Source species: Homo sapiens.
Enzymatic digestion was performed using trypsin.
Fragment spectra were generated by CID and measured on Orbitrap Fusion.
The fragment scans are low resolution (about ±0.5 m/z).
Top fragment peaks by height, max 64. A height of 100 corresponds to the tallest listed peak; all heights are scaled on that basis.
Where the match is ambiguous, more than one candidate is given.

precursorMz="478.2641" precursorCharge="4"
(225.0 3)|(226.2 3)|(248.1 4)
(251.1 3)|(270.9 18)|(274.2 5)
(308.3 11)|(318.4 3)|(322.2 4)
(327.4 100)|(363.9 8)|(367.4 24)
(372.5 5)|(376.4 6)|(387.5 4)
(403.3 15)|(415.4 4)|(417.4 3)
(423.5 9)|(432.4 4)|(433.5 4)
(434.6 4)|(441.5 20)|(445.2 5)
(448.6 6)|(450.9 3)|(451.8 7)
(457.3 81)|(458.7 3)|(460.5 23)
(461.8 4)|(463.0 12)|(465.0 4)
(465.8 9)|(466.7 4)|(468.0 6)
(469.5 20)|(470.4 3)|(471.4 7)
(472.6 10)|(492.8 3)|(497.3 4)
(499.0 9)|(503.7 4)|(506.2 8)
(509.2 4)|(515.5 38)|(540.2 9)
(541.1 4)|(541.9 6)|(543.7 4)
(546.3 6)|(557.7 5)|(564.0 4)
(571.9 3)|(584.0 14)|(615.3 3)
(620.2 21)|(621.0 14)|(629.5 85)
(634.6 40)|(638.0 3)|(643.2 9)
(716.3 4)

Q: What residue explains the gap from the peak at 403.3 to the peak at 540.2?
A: Between the peaks lies a gap of 136.9, matching histidine (H), for which the residue mass is 137.1.

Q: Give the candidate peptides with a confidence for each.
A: [TMT6plex]-HLYTK[Acetyl]DIDIHEVR
Certainty: firm, 99%
Competing matches: none found

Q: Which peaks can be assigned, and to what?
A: 270.9 = y4(2+) | 274.2 = y2 | 327.4 = y5(2+) | 367.4 = b1 | 403.3 = y3 | 423.5 = y10(3+) | 441.5 = y7(2+) | 499.0 = y8(2+) | 515.5 = b6(2+) or y12(3+) | 540.2 = y4 | 541.1 = y4 isotope | 584.0 = y9(2+) | 629.5 = b8(2+) | 634.6 = y10(2+)

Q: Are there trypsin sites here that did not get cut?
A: Zero.

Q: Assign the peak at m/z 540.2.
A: Assignment for m/z 540.2: y4, i.e. the last 4 residues (HEVR), charge 1+.

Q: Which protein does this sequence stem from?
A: Heterogeneous nuclear ribonucleoprotein U (HNRNPU, Q00839), residues 348 to 360.